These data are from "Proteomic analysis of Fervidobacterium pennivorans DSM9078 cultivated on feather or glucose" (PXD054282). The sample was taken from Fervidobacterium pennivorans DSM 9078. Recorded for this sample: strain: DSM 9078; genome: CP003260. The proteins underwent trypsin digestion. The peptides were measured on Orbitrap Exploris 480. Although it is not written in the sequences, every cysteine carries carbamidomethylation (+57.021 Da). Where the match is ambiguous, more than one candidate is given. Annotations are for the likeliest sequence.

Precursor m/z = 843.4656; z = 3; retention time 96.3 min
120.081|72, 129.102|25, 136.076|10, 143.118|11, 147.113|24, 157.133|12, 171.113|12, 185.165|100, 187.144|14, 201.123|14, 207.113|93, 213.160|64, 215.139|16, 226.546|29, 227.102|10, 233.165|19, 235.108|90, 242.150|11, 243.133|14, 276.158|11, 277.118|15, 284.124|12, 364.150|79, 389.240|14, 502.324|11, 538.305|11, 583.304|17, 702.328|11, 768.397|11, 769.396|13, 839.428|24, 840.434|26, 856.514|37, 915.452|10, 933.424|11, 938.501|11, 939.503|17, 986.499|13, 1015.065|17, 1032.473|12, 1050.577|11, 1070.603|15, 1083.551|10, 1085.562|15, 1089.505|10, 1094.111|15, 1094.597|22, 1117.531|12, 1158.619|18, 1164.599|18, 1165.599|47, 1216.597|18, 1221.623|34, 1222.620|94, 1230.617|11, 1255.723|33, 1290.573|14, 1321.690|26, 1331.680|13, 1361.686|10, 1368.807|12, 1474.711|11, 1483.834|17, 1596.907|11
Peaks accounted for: 147.113 y1; 276.158 y2; 389.240 y3; 502.324 y4; 856.514 y8; 1070.603 y10; 1255.723 y12; 1368.807 y13; 1483.834 y14; 1596.907 y15; 1015.065 y19(2+); 1050.577 y20(2+); 1158.619 y22(2+); 213.160 b2; 129.102 y1-18; 185.165 a2; 120.081 imm(F)
Matches: {"VLESAGFEVIDIGKDVPASVILEK": "99%"}
Formula: C115H190N26O37 | Calculated mass: 2527.3785 Da | Precursor error: -1.4 ppm | Intensity explained: 32% | Cleavages seen: 13 of 23 | From protein: Methionine synthase (Ferpe_0975, H9UC42) | Position in protein: 685-708 | Cleavage: one end was not made by the enzyme | Residues whose order the peaks leave open: V1-L2, E3-S4, G6-V9, G13-K14, D15-V16, P17-V20